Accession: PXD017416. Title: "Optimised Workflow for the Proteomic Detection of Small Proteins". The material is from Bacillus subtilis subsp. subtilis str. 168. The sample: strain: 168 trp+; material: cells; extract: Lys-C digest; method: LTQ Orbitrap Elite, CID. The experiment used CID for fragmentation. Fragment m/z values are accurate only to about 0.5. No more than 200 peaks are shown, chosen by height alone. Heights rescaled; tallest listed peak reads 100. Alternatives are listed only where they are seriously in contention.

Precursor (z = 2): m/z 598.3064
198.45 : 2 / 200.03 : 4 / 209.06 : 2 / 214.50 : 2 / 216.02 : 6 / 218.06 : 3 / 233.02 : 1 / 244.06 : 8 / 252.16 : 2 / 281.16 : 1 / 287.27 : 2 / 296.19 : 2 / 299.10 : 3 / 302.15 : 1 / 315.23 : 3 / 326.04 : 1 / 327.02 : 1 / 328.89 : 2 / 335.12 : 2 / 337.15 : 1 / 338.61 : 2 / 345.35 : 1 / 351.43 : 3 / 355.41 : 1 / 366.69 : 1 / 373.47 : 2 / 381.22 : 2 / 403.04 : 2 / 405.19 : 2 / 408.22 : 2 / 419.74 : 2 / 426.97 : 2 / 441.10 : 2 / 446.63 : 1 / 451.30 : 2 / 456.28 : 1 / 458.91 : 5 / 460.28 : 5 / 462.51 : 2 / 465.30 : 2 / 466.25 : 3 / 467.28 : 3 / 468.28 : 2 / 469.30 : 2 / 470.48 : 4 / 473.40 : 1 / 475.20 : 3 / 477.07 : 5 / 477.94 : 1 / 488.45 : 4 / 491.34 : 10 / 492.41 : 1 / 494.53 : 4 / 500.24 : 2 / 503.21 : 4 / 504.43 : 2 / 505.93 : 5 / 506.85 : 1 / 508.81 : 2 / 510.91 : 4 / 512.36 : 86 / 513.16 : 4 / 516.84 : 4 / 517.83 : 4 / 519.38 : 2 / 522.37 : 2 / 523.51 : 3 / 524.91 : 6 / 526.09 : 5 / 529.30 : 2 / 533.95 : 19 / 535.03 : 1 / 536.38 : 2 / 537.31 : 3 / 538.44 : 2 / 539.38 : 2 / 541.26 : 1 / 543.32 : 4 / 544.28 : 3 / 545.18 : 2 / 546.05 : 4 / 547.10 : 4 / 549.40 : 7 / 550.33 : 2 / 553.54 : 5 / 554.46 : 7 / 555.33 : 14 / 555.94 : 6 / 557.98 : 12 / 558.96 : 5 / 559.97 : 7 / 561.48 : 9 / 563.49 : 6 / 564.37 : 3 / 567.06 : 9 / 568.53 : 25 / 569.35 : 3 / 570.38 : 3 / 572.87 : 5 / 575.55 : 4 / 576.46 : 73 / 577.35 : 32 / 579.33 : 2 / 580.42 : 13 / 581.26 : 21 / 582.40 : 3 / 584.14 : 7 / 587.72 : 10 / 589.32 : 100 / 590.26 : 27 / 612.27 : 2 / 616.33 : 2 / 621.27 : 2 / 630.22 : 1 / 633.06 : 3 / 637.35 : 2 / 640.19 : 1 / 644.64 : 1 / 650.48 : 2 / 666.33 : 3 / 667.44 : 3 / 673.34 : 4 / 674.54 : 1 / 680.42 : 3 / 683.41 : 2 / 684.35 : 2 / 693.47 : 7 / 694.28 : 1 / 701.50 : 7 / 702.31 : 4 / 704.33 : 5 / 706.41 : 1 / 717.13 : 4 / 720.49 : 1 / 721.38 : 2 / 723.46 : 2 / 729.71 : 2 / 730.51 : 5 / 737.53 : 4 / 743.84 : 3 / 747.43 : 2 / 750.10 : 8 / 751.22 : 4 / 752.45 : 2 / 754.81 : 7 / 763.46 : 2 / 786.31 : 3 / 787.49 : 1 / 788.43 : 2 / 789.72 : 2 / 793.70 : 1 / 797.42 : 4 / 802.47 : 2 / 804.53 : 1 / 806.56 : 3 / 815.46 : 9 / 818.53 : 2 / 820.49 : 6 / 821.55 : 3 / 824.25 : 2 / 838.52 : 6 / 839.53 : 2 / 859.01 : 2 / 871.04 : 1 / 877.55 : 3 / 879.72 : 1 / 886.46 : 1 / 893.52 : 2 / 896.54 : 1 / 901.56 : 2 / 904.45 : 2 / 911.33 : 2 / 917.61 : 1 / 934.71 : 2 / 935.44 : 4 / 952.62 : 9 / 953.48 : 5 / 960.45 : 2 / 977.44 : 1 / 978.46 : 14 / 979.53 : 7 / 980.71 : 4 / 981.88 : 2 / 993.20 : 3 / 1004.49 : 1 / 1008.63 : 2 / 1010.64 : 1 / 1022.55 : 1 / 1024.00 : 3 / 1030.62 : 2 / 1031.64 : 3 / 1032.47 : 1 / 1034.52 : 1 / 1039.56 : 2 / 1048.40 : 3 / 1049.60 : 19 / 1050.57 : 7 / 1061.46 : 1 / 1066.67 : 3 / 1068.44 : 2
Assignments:
| m/z | ion |
|---|---|
| 650.48 | y5 |
| 737.53 | y6 +S |
| 838.52 | y7 +T |
| 952.62 | y8 +N |
| 512.36 | y9^2 +A |
| 244.06 | b2 +(+57.02)-DA |
| 815.46 | b7 |
| 978.46 | b8 +Y |
| 1049.60 | b9 +A |
| 820.49 | y7-18 |
| 684.35 | b6-18 |
| 797.42 | b7-18 |
| 589.32 | precursor-18^2 |
| 839.53 | y7 M+1 |
| 953.48 | y8 M+1 |
| 979.53 | b8 M+1 |
| 1050.57 | b9 M+1 |
Peptide: (+57.02)-DANTSRIYAK, probability 85% / D(+57.02)ANTSRIYAK, probability 5%
Localization is not certain.
Monoisotopic mass: 1194.5993 Da
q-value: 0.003